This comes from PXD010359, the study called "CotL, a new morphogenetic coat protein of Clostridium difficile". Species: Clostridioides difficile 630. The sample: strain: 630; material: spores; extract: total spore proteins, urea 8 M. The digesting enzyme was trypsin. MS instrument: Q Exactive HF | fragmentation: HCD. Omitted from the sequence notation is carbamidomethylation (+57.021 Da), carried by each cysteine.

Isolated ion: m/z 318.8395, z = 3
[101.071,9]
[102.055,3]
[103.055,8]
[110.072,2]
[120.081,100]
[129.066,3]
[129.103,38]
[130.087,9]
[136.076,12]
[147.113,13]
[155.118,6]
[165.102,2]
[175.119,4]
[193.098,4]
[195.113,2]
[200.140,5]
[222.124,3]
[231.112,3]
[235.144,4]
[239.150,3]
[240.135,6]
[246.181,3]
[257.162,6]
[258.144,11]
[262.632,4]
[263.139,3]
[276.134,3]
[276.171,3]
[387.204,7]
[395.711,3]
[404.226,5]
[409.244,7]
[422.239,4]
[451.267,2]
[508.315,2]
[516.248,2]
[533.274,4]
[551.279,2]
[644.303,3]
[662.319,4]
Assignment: FKQEFQK (confident)
PTMs: none; Precursor error: -0.4 ppm; Bond coverage: 4 of 6; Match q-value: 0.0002; Source protein: Superoxide dismutase (sodA, Q186I6); Position in protein: 143-149; Species: Clostridioides difficile; Observed mass: 953.497 Da
Fragment assignments:
[101.071,9] (immonium Q)
[102.055,3] (immonium E)
[103.055,8] (n/a)
[110.072,2] (n/a)
[120.081,100] (immonium F)
[129.066,3] (n/a)
[129.103,38] (y1-H2O)
[130.087,9] (y1-NH3)
[136.076,12] (n/a)
[147.113,13] (y1)
[155.118,6] (n/a)
[165.102,2] (n/a)
[175.119,4] (n/a)
[193.098,4] (n/a)
[195.113,2] (n/a)
[200.140,5] (n/a)
[222.124,3] (n/a)
[231.112,3] (n/a)
[235.144,4] (n/a)
[239.150,3] (n/a)
[240.135,6] (n/a)
[246.181,3] (n/a)
[257.162,6] (y2-H2O)
[258.144,11] (y2-NH3)
[262.632,4] (n/a)
[263.139,3] (n/a)
[276.134,3] (internal FQ)
[276.171,3] (b2)
[387.204,7] (b3-NH3)
[395.711,3] (y6-NH3++)
[404.226,5] (b3)
[409.244,7] (n/a)
[422.239,4] (y3)
[451.267,2] (n/a)
[508.315,2] (n/a)
[516.248,2] (b4-NH3)
[533.274,4] (b4)
[551.279,2] (y4)
[644.303,3] (n/a)
[662.319,4] (b5-H2O)